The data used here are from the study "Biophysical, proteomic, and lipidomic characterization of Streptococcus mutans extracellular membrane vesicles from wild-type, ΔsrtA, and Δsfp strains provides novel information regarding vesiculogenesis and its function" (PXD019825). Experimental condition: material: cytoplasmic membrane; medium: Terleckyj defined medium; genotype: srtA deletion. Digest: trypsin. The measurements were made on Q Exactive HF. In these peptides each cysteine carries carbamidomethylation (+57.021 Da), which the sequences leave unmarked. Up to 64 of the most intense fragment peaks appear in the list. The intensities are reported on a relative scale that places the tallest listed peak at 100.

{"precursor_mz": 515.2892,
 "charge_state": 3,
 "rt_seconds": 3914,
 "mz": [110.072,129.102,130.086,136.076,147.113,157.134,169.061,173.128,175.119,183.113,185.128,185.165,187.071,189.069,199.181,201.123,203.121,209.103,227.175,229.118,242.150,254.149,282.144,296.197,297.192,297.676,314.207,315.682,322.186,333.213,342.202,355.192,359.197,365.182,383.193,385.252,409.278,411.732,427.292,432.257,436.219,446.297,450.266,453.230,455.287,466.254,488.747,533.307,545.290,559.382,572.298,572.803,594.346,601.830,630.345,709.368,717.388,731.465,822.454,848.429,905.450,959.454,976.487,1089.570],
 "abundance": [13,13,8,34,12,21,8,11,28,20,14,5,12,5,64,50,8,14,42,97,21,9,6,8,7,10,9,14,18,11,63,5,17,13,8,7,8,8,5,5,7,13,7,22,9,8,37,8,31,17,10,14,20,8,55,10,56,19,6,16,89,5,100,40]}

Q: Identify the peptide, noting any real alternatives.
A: IDLIIAGMSPTKER
Probability: 99%
Other contenders: none

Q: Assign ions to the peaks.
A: y1 at 175.12, y3 at 432.26, y4 at 533.31, y5²⁺ at 315.68, y6 at 717.39, y6²⁺ at 359.20, y7 at 848.43, y8 at 905.45, y8²⁺ at 453.23, y9 at 976.49, y9²⁺ at 488.75, y10 at 1089.57, y10²⁺ at 545.29, y11²⁺ at 601.83, b2 at 229.12, b3 at 342.20, b4 at 455.29, y9-NH3 at 959.45, a2 at 201.12, a3 at 314.21, a4 at 427.29, IA-CO internal at 157.13, IA internal at 185.13, GM internal at 189.07, LI-CO internal at 199.18, LI internal at 227.18, IAG internal at 242.15

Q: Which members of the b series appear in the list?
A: b2, b3 and b4.

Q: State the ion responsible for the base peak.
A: m/z 976.487 = y9; the last 9 residues (AGMSPTKER), charge 1+.